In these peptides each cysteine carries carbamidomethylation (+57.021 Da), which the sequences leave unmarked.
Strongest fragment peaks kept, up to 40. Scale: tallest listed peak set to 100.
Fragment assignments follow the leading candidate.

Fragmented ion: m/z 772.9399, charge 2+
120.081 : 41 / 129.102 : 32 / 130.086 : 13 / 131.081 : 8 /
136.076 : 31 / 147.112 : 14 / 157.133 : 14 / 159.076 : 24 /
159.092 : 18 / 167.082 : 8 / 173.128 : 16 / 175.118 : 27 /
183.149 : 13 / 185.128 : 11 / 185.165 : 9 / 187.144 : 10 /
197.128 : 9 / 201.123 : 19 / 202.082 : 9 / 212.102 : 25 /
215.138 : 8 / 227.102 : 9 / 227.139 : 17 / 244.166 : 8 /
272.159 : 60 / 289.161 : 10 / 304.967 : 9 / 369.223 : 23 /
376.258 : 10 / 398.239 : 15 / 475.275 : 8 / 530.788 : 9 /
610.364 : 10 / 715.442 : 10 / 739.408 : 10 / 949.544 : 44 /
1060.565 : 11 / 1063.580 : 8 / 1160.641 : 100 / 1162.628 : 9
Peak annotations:
- 131.08: a2
- 157.13: AL-CO internal
- 159.08: b2
- 175.12: y1
- 185.13: AL internal
- 212.10: PN internal
- 244.17: a3
- 272.16: b3
- 369.22: y3
- 475.28: y8++
- 610.36: y5
- 739.41: y6
- 949.54: y8
- 1063.58: y9
- 1160.64: y10
Candidate sequences:
1) SALLPNPLELQPPR (confident, 99%)
Precursor error: -4.5 ppm
Explained intensity: 51%
Bonds covered: 9 of 13
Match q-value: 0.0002
Species: Mus musculus
Observed mass: 1543.865 Da

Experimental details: The biological material was derived from Mus musculus. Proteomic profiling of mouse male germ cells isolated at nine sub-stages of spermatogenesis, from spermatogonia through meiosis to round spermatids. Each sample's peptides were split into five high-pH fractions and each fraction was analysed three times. Peptides were produced with trypsin as the protease. The measurements used Q Exactive HF as the mass spectrometer and HCD for fragmentation.